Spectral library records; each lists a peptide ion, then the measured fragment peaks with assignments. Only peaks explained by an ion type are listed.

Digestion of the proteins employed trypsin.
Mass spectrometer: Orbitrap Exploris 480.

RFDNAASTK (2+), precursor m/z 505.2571
(129.102,10000) y1-H2O
(130.086,2697) y1-NH3
(147.113,5076) y1
(230.149,854) y2-H2O
(248.161,2901) y2
(335.192,2339) y3
(406.227,679) y4
(419.203,2422) b3
(496.747,1878) p-NH3++
(533.247,2874) b4
(576.285,1225) a5
(587.254,616) b5-NH3
(604.282,6283) b5
(647.323,4729) a6
(658.289,627) b6-NH3
(675.319,8561) b6
(734.357,3547) a7
(744.341,4241) b7-H2O
(762.352,6518) b7
(835.407,3539) a8
(845.383,1598) b8-H2O
(863.401,2155) b8
Certainty: confident, 99%

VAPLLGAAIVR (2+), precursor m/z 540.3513
(143.118,933) a2
(169.097,165) internal AP
(171.113,594) b2
(175.119,605) y1
(183.149,3027) internal PL-CO
(199.180,546) internal LL-CO
(211.144,2805) internal PL
(227.175,302) internal LL
(268.166,399) b3
(274.188,185) y2
(282.181,181) internal APL
(324.228,549) internal PLL
(353.255,151) a4
(381.250,282) b4
(387.271,192) y3
(395.265,206) internal APLL
(458.308,540) y4
(529.345,704) y5
(586.367,7017) y6
(699.451,10000) y7
(812.534,3296) y8
(909.588,5571) y9
Certainty: confident, 99%

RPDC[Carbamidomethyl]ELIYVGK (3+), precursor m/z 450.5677
(129.102,4180) y1-H2O
(130.086,1506) y1-NH3
(136.076,4169) immonium Y
(147.113,2668) y1
(187.108,1637) y2-NH3
(204.134,4114) y2
(254.162,1317) b2
(303.202,1544) y3
(369.190,2200) b3
(466.266,4330) y4
(529.218,2865) b4
(579.350,3798) y5
(630.265,3243) a5
(658.261,10000) b5
(692.433,993) y6
(743.350,2068) a6
(771.344,4549) b6
Certainty: confident, 99%